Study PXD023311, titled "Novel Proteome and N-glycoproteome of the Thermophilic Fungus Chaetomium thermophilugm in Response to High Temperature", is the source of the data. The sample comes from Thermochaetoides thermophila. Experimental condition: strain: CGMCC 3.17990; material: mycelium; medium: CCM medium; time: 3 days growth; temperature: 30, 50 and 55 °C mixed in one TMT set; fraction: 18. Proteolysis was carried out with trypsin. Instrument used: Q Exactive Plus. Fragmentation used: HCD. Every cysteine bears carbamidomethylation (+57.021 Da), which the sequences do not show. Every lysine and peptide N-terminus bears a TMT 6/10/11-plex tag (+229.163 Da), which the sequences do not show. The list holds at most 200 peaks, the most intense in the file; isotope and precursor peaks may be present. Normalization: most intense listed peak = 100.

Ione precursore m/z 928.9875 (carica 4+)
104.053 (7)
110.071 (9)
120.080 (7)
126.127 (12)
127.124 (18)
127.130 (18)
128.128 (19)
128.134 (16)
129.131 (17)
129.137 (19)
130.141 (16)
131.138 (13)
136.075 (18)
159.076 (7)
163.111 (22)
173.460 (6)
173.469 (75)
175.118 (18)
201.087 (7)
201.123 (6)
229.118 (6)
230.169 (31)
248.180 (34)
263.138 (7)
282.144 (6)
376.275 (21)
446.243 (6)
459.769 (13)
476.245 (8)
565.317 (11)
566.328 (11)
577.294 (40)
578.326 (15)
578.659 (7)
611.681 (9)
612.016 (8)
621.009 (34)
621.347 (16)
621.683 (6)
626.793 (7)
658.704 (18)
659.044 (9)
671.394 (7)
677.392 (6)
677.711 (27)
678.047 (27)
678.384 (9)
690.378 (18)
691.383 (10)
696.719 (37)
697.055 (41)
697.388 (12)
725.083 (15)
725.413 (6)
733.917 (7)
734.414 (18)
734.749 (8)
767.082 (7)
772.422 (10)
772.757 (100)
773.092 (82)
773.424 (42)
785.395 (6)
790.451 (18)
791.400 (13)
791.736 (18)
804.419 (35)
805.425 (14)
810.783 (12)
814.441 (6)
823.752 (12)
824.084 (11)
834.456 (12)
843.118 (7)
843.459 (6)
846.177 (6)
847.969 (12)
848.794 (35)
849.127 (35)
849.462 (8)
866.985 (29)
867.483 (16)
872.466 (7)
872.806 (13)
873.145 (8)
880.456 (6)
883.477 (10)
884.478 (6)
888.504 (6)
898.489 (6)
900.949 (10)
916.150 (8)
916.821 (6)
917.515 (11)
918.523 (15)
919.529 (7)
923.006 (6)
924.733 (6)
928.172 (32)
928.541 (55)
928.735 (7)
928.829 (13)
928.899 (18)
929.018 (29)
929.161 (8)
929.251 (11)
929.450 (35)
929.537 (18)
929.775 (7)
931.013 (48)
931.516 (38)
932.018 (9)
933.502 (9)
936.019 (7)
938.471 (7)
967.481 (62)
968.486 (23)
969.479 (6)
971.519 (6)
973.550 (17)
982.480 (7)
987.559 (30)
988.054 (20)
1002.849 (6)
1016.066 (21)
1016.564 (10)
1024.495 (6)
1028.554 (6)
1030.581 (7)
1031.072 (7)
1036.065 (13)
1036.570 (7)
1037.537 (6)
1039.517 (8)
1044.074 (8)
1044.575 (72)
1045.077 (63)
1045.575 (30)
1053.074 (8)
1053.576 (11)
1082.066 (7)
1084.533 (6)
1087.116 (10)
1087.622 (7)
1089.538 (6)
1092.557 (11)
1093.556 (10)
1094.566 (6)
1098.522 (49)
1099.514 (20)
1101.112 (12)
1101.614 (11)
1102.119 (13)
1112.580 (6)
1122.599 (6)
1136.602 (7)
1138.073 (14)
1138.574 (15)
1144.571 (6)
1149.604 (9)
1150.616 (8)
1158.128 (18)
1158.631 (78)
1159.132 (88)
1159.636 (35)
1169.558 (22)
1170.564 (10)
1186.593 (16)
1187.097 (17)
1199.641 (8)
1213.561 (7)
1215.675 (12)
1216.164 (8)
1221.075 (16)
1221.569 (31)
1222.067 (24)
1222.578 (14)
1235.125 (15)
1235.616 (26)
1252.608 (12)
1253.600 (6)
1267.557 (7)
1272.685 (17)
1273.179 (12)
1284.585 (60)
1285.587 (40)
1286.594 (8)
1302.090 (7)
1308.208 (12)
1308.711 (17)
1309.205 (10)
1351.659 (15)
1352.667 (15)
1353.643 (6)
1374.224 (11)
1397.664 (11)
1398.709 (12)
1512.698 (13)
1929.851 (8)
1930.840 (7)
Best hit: TDKDGRPVYIEQLGGIDLN[+0.9840]AMYNITTAER, probability 0.99
Modifications: deamidation on N19
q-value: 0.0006
From protein: CRAL-TRIO domain-containing protein (CTHT_0016350, G0S286)
Neutral mass: 3711.921 Da
Order taken from the database: T1-D2, K3-D4, G5-R6, P7-E11, T26-E28
Fragment assignments:
mz,ion
175.118,y1
476.245,y4
577.294,y5
690.378,y6
804.419,y7
967.481,y8
1098.522,y9
1169.558,y10
1284.585,y11
1397.664,y12
1512.698,y13
446.243,b2
918.523,b4
459.769,b4++
566.328,b6++
866.985,b11++
578.326,b11+++
931.013,b12++
621.009,b12+++
987.559,b13++
658.704,b13+++
1016.066,b14++
677.711,b14+++
1044.575,b15++
696.719,b15+++
1101.112,b16++
734.414,b16+++
1158.631,b17++
772.757,b17+++
1272.685,b19++
848.794,b19+++
1308.208,b20++
872.466,b20+++
916.150,b21+++
1267.557,y11-NH3
982.480,y18-NH3++
1036.065,b15-NH3++
924.733,precursor-NH3++++
201.087,int(AE)
201.123,int(ID-CO)
229.118,int(ID)
263.138,int(VY)
104.053,immonium M
136.075,immonium Y
230.169,intact tag
126.127,reporter
127.124,reporter
127.130,reporter
128.128,reporter
128.134,reporter
129.131,reporter
129.137,reporter
130.141,reporter
131.138,reporter
578.659,b11+++ isotope
621.347,b12+++ isotope
621.683,b12+++ 2nd isotope
659.044,b13+++ isotope
678.047,b14+++ isotope
678.384,b14+++ 2nd isotope
691.383,y6 isotope
697.055,b15+++ isotope
697.388,b15+++ 2nd isotope
734.749,b16+++ isotope
773.092,b17+++ isotope
773.424,b17+++ 2nd isotope
805.425,y7 isotope
849.127,b19+++ isotope
849.462,b19+++ 2nd isotope
867.483,b11++ isotope
872.806,b20+++ isotope
873.145,b20+++ 2nd isotope
919.529,b4 isotope
931.516,b12++ isotope
932.018,b12++ 2nd isotope
968.486,y8 isotope
988.054,b13++ isotope
1016.564,b14++ isotope
1036.570,b15-NH3++ isotope
1045.077,b15++ isotope
1045.575,b15++ 2nd isotope
1101.614,b16++ isotope
1102.119,b16++ 2nd isotope
1159.132,b17++ isotope
1159.636,b17++ 2nd isotope
1170.564,y10 isotope
1273.179,b19++ isotope
1285.587,y11 isotope
1286.594,y11 2nd isotope
1308.711,b20++ isotope
1309.205,b20++ 2nd isotope